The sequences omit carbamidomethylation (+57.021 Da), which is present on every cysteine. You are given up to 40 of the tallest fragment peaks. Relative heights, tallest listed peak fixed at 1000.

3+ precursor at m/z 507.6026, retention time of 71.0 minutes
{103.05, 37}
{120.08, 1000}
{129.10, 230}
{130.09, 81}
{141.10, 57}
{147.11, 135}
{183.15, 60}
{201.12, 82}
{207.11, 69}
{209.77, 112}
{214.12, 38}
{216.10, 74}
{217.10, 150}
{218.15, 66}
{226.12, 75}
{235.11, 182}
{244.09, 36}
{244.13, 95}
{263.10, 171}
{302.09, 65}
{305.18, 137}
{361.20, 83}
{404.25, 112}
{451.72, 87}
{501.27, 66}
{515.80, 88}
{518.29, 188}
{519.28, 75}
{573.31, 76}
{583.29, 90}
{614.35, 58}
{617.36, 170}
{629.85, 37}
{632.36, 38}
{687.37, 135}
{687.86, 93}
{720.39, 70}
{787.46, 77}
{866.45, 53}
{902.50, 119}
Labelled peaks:
mz,ion
147.11,y1 +K
218.15,y2 +A
305.18,y3 +S
404.25,y4 +V
518.29,y5 +N
617.36,y6 +V
787.46,y8 +GI
902.50,y9 +N[Deamidated]
515.80,y10²⁺ +K
573.31,y11²⁺ +D
629.85,y12²⁺ +I
687.37,y13²⁺ +D
263.10,b2 +FD
129.10,y1-H2O
130.09,y1-NH3
201.12,y2-NH3
501.27,y5-NH3
235.11,a2
214.12,internal-VN
244.13,internal-DK
120.08,immonium F
Shortlist: {"FDIDKN[Deamidated]GIVNVSAK": "99%"}
Calculated monoisotopic mass: 1519.7882 Da; Matched intensity: 70%

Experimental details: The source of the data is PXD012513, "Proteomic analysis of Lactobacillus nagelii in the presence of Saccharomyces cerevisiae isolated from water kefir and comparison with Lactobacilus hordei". The sample: organism: Liquorilactobacillus hordei; strain: TMW 1.1822; material: whole culture cells; treatment: none (single culture); time: 10 hour; medium: water kefir medium. Peptides were produced with trypsin as the protease. Note that the data were acquired on Q Exactive HF with HCD fragmentation.